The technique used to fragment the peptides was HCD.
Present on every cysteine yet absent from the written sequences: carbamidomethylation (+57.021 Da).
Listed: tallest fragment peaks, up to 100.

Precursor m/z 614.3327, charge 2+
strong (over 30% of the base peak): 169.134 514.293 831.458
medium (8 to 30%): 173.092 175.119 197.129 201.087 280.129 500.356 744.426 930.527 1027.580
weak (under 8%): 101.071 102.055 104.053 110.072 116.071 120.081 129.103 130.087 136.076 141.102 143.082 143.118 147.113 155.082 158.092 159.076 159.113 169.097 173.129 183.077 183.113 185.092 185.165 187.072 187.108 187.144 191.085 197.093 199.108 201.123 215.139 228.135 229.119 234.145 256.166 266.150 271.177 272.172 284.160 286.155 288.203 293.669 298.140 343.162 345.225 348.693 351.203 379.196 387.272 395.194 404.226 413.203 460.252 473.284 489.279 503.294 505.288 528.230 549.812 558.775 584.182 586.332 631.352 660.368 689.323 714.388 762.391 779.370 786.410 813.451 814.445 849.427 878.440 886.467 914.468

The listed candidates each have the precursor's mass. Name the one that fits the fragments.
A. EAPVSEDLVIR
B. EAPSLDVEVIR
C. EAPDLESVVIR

(A)
Tally of matched b and y ions: 12 for A, 9 for B and 9 for C.

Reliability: 0.99
Peak assignments: 831.458 is y7; 169.134 is internal-PV-28; 514.293 is y9^2+; 197.129 is internal-PV; 930.527 is y8; 1027.580 is y9; 173.092 is a2; 175.119 is y1; 744.426 is y6; 500.356 is y4; 280.129 is b3-18; 201.087 is b2; 284.160 is internal-PVS; 505.288 is y9-18^2+; 183.077 is b2-18; 288.203 is y2; 387.272 is y3; 102.055 is a1; 813.451 is y7-18; 187.108 is internal-VS; 201.123 is internal-DL-28; 528.230 is internal-PVSED; 298.140 is b3; 266.150 is internal-PVS-18; 169.097 is internal-AP; 379.196 is b4-18; 413.203 is internal-PVSE; 271.177 is y2-17; 229.119 is internal-DL; 158.092 is y1-17; 549.812 is y10^2+; 159.113 is internal-VS-28; 141.102 is internal-AP-28